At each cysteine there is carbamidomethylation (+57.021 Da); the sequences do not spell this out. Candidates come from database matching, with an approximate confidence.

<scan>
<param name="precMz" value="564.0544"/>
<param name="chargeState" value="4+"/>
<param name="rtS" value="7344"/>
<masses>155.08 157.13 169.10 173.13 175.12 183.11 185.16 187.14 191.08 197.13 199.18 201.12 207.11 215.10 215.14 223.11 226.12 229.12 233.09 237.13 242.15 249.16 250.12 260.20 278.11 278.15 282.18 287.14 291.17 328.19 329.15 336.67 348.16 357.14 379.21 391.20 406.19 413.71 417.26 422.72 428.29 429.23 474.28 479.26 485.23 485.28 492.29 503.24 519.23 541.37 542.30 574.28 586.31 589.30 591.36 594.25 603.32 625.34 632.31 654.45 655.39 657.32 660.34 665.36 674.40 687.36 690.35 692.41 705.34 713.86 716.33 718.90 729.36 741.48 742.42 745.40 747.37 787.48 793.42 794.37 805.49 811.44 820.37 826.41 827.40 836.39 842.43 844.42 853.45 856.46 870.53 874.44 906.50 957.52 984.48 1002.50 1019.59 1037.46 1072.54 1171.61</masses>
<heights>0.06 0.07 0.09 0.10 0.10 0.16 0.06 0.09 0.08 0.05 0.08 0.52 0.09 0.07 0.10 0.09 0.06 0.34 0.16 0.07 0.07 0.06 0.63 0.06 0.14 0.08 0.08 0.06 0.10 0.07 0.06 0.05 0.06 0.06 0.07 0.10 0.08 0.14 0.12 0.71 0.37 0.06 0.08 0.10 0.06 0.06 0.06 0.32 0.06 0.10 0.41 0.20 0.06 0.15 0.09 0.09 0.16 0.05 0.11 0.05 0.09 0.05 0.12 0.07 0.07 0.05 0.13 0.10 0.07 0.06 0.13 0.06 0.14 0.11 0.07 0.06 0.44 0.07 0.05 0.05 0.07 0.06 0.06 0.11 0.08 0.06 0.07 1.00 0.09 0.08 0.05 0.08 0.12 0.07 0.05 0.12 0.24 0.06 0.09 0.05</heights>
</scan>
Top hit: NYLLQHVTIVDLPGTGDRNK, 0.99
Mods: none | Molecular formula: C99H161N29O31 | Explained intensity: 36% | Bond coverage: 11 of 19 | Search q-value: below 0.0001 | Protein: Nuclear GTPase SLIP-GC-like (LOC115575308, A0A671Y207) | Protein's organism: Sparus aurata | Neutral mass: 2252.188 Da | Residues the ladder does not order: N1-Y2, L4-Q5, H6-I9, G16-D17, R18-K20
Fragment ions: 417.26: y3 | 589.30: y5 | 690.35: y6 | 747.37: y7 | 844.42: y8 | 422.72: y8²⁺ | 479.26: y9²⁺ | 1072.54: y10 | 1171.61: y11 | 586.31: y11²⁺ | 811.44: y15²⁺ | 278.11: b2 | 391.20: b3 | 336.67: y6-H2O²⁺ | 729.36: y7-H2O | 826.41: y8-H2O | 827.40: y8-NH3 | 413.71: y8-H2O²⁺ | 250.12: a2 | 328.19: IVD internal | 379.21: LQH internal | 429.23: TIVD internal | 492.29: LLQH internal

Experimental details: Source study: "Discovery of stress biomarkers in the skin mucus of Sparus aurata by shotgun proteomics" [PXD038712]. Organism(s): Sparus aurata. Experimental condition: material: skin mucus; treatment: hypoxia. Digestion: trypsin. The experiment used Q Exactive as its mass spectrometer.